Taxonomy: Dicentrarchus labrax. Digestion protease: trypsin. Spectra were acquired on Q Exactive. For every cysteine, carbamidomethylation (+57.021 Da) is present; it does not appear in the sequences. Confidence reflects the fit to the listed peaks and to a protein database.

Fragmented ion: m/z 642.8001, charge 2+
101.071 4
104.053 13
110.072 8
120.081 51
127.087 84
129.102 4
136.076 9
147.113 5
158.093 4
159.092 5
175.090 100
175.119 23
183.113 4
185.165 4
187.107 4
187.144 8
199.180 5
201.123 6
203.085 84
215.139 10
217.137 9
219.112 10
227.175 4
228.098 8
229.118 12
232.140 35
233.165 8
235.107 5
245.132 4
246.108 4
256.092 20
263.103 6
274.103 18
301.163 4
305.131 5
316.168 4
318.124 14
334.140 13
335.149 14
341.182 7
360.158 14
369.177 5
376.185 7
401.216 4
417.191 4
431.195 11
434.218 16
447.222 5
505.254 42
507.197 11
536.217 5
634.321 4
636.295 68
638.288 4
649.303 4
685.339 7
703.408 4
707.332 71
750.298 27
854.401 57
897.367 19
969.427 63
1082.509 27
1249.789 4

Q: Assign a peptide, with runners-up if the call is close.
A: AMLDFAMAVCR
Confidence in the match: almost certain

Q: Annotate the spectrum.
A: a2 175.090; b2 203.085; y6 707.332; y5 636.295; y8 969.427; y7 854.401; immonium F 120.081; y4 505.254; y9 1082.509; y1 175.119; y3 434.218; y2 335.149; int(MLD) 360.158; y2-NH3 318.124; int(DFA) 334.140; immonium M 104.053; int(LD) 229.118; b4 431.195; int(FA) 219.112; int(ML-CO) 217.137; int(LDF) 376.185; int(LD-CO) 201.123; int(DF) 263.103; int(LDFA) 447.222; int(DF-CO) 235.107; y3-NH3 417.191; int(ML) 245.132; b3 316.168; b6 649.303; y1-NH3 158.093

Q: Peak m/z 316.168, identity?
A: At m/z 316.168: b3, corresponding to the first 3 residues (AML), charge 1+.

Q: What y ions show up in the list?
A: y1, y2, y3, y4, y5, y6, y7, y8 and y9.

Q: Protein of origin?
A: Carboxymuconolactone decarboxylase-like domain-containing protein (si:ch211-175m2.5, A0A8C4F960), residues 171 to 181.